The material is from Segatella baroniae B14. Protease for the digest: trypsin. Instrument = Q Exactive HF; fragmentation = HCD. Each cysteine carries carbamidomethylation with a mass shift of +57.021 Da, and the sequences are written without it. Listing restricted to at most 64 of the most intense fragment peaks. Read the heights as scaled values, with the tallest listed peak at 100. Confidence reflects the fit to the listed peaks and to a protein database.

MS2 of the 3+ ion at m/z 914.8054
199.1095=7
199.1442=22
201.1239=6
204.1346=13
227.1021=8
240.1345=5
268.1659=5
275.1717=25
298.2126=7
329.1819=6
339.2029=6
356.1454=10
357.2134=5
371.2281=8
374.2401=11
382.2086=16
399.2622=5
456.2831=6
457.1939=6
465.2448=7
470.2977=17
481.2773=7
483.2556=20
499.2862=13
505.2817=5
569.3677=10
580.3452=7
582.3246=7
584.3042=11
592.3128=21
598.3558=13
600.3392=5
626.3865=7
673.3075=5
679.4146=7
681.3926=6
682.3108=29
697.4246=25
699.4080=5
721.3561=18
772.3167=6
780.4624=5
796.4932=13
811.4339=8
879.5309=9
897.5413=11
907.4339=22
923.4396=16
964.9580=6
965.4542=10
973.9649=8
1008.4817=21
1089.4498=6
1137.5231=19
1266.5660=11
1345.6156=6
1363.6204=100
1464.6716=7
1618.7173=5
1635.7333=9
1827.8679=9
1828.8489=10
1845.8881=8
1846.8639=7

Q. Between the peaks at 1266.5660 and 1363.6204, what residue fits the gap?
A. Observed difference: 97.0544. Matching residue: proline (P). Residue mass: 97.0528.

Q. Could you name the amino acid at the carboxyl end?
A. Lysine [K].

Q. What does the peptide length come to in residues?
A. The peptide has 27 residues.

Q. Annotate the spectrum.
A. {"204.1346": "y2", "275.1717": "y3", "374.2401": "y4", "505.2817": "y5", "592.3128": "y6", "721.3561": "y7", "907.4339": "y8", "1008.4817": "y9", "1137.5231": "y10", "1266.5660": "y11", "1363.6204": "y12", "682.3108": "y12^2", "1464.6716": "y13", "1635.7333": "y15", "923.4396": "y17^2", "973.9649": "y18^2", "199.1442": "b2", "298.2126": "b3", "399.2622": "b4", "456.2831": "b5", "569.3677": "b6", "626.3865": "b7", "697.4246": "b8", "796.4932": "b9", "897.5413": "b10", "357.2134": "y4-NH3", "1345.6156": "y12-H2O", "673.3075": "y12-H2O^2", "1618.7173": "y15-NH3", "1827.8679": "y17-H2O", "1828.8489": "y17-NH3", "964.9580": "y18-H2O^2", "965.4542": "y18-NH3^2", "679.4146": "b8-H2O", "879.5309": "b10-H2O", "199.1095": "internal-TP", "201.1239": "internal-VT", "227.1021": "internal-PE", "268.1659": "internal-PLG", "329.1819": "internal-TGLG", "356.1454": "internal-PEE", "371.2281": "internal-VTGL", "382.2086": "internal-PLGN", "457.1939": "internal-TPEE", "483.2556": "internal-PLGNT", "772.3167": "internal-PEETWE"}

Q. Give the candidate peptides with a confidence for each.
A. VVVTGLGAVTPLGNTPEETWESMVAGK
Conf.: confident, 99%

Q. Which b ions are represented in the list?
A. b2, b3, b4, b5, b6, b7, b8, b9 and b10.

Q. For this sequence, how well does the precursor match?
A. Calculated m/z: 914.8055; error: -0.1 ppm.

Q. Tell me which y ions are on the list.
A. y2, y3, y4, y5, y6, y7, y8, y9, y10, y11, y12, y13, y15, y17 and y18.